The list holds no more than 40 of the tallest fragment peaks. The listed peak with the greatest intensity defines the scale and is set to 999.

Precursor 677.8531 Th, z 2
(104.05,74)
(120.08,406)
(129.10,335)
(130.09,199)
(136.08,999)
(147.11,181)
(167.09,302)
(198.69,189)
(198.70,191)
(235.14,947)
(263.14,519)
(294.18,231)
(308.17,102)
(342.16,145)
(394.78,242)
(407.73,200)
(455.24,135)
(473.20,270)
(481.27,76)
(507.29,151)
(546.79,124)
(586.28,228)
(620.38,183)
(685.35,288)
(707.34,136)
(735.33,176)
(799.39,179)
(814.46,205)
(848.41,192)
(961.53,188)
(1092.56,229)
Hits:
- YVMFH[+57.0215]LVNFK | very likely
Modifications: carbamidomethylation on H5
Molecular formula: C66H95N15O14S
Monoisotopic mass: 1353.6904 Da
Precursor error: +0.9 ppm
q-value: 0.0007
Neutral mass: 1353.692 Da
Stretches of unproven order: Y1-V2, V7-N8
Labelled peaks:
104.05 Imm-M
120.08 Imm-F
129.10 y1-H2O
130.09 y1-NH3
136.08 Imm-Y
147.11 y1
235.14 a2
263.14 b2
294.18 y2
308.17 H[+57.0215]L internal
342.16 FH[+57.0215] internal
407.73 y6++
455.24 FH[+57.0215]L internal
473.20 MFH[+57.0215] internal
481.27 y7++
507.29 y4
546.79 y8++
586.28 MFH[+57.0215]L internal
620.38 y5
707.34 a5
735.33 b5
814.46 y6
848.41 b6
961.53 y7
1092.56 y8

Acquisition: Derived from Rattus norvegicus. Sample details: method: nanoLC-MS/MS, data-dependent acquisition, label-free. Proteins were subjected to digestion with trypsin.